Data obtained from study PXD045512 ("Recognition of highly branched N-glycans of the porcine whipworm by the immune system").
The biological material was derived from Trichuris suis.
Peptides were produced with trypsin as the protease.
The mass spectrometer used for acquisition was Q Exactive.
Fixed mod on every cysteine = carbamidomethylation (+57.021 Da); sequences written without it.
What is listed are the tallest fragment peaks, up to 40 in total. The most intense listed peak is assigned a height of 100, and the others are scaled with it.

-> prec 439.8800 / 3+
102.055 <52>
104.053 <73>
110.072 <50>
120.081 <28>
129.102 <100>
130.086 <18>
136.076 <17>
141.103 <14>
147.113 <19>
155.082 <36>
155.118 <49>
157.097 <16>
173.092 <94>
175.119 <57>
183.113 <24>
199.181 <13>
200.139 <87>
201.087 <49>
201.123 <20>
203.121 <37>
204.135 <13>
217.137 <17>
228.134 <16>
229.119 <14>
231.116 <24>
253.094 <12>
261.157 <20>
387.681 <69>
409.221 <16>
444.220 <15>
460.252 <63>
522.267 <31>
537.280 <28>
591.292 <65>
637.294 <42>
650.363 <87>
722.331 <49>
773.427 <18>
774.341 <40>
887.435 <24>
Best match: AEVMLHDNFGGK, probability 99%
Modified residues: none
Molecular formula: C57H88N16O18S
Precursor mass error: -0.1 ppm
Share of listed intensity explained: 46%
Cleavages seen: 8 of 11
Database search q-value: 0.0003
Protein's organism: Trichuris suis
Observed mass: 1316.618 Da
Residues whose order the peaks leave open: A1-E2, V3-M4, N8-F9
Ions assigned: 102.06: imm(E), 104.05: imm(M), 110.07: imm(H), 120.08: imm(F), 129.10: y1-18, 130.09: y1-17, 147.11: y1, 173.09: a2, 201.09: b2, 204.14: y2, 261.16: y3, 387.68: y7^2+, 444.22: y8^2+, 522.27: y5, 637.29: y6, 887.44: y8